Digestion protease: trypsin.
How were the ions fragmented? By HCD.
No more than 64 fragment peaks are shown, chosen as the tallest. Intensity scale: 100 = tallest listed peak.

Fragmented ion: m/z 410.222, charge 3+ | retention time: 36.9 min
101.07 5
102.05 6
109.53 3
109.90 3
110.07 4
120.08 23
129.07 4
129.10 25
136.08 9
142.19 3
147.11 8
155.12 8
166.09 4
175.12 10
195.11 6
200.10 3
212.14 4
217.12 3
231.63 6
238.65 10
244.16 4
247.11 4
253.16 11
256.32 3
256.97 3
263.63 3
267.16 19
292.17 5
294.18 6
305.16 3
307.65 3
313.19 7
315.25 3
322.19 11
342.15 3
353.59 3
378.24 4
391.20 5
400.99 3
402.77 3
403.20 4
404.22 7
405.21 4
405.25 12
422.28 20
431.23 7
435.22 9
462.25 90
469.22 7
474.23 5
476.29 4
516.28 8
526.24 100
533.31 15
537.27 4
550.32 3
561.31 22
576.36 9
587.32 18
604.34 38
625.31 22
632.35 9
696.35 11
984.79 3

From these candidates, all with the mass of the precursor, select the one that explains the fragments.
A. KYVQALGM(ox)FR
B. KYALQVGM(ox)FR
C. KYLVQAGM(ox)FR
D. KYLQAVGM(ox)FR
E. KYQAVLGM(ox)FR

D: KYLQAVGM(ox)FR. b and y ions with a match: 6 for A, 10 for B, 7 for C, 12 for D and 6 for E.

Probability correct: 0.99
Fragment matches:
526.24,y4
462.25,y4-CH4SO
604.34,b5
120.08,immonium F
625.31,y5
561.31,y5-CH4SO
267.16,b4^2
587.32,b5-NH3
533.31,b4
405.25,b3
322.19,y2
696.35,y6
175.12,y1
136.08,immonium Y
632.35,y6-CH4SO
516.28,b4-NH3
469.22,y3
313.19,internal LQA
404.22,p-H2O^3
231.63,y4-CH4SO^2
101.07,immonium Q
292.17,b2
200.10,internal QA
305.16,y2-NH3
263.63,y4^2